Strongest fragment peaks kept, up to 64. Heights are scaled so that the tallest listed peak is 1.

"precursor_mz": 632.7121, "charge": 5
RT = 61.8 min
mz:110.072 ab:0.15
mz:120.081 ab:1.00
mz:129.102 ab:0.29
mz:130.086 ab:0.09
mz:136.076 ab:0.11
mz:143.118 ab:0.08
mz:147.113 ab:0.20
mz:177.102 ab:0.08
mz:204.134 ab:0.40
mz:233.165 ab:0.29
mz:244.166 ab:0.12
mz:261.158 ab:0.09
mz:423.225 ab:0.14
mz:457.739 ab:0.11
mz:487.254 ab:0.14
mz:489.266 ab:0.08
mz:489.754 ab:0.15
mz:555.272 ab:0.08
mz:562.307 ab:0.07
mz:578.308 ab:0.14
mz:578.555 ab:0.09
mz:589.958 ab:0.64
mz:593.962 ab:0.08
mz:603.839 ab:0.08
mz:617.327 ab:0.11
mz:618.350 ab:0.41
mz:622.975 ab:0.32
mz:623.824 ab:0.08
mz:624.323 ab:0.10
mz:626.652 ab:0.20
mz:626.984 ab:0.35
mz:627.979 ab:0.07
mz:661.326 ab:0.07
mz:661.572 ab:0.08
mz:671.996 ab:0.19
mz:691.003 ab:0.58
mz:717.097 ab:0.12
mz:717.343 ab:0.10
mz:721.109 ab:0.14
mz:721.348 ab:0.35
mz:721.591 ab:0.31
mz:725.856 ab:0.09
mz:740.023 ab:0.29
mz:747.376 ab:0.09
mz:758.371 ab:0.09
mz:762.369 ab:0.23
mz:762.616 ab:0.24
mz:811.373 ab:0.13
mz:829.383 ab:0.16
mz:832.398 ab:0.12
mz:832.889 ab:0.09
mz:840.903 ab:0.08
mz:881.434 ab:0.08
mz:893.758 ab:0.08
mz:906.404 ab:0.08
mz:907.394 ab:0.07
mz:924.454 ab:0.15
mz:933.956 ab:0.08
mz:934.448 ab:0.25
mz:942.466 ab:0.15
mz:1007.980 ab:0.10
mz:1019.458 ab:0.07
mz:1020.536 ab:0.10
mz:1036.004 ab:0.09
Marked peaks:
y1	147.113
y2	204.134
y15++	840.903
y16+++	593.962
y17++	933.956
y17+++	622.975
y18+++	671.996
y19++	1036.004
y19+++	691.003
y20+++	740.023
y24+++	881.434
y25+++	924.454
b2	261.158
b7	829.383
b8	942.466
b20+++	758.371
y1-H2O	129.102
y1-NH3	130.086
y15-NH3++	832.398
b7-H2O	811.373
a2	233.165
immonium H	110.072
immonium F	120.081
Best candidate: LFQEHSSIFGFSVSHTTRNPRPGEEDGK [0.90]
Mods: none; Elemental formula: C138H207N41O45; Precursor error: +2.3 ppm; Intensity explained: 46%; Bonds covered: 13 of 27; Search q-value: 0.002; Source protein: Guanylate kinase (Guk1, Q64520); Protein positions: 24-51; Order not fixed by the main ion series: L1-F2, H5-S7, S14-P20, R21-D26

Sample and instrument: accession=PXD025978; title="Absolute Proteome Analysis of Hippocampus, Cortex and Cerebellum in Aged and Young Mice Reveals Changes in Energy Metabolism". Sample: Mus musculus. Conditions of this sample: strain: C57BL/10J; extract: SDS lysate, MED FASP LysC and trypsin digest. Protease used: trypsin. How were the spectra acquired? On Q Exactive HF, using HCD.